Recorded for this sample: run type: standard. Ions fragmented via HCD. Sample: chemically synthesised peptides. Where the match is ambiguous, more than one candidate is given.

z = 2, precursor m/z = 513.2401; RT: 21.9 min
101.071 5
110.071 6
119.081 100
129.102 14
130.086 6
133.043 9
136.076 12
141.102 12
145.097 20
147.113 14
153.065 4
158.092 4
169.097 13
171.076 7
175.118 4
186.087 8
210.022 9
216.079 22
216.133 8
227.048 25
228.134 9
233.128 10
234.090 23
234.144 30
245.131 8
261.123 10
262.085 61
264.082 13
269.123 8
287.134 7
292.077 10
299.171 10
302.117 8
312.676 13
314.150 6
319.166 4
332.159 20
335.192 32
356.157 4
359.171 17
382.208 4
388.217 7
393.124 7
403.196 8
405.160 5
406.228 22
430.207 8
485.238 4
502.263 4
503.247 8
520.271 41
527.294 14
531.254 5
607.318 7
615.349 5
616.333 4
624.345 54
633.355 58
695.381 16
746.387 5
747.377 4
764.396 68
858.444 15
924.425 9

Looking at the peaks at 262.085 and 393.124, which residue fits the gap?
The residue matching the gap of 131.039 is methionine (M), residue mass 131.040.

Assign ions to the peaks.
  147.113 y1
  234.144 y2
  335.192 y3
  406.228 y4
  520.271 y5
  633.355 y6
  764.396 y7
  924.425 y8
  262.085 b2
  393.124 b3
  129.102 y1-H2O
  130.086 y1-NH3
  216.133 y2-H2O
  388.217 y4-H2O
  502.263 y5-H2O
  503.247 y5-NH3
  615.349 y6-H2O
  616.333 y6-NH3
  746.387 y7-H2O
  234.090 a2
  158.092 NA-CO internal
  186.087 NA internal
  228.134 LN internal
  245.131 ML internal
  264.082 C[+57.0215]M-CO internal
  269.123 NAT-H2O internal
  287.134 NAT internal
  292.077 C[+57.0215]M internal
  299.171 LNA internal
  405.160 C[+57.0215]ML internal
  133.043 immonium C(cam)

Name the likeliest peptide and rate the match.
1. TC[+57.0215]MLNATSK - firm

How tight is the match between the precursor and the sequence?
Theoretical m/z = 513.2414, thus error = -2.4 ppm.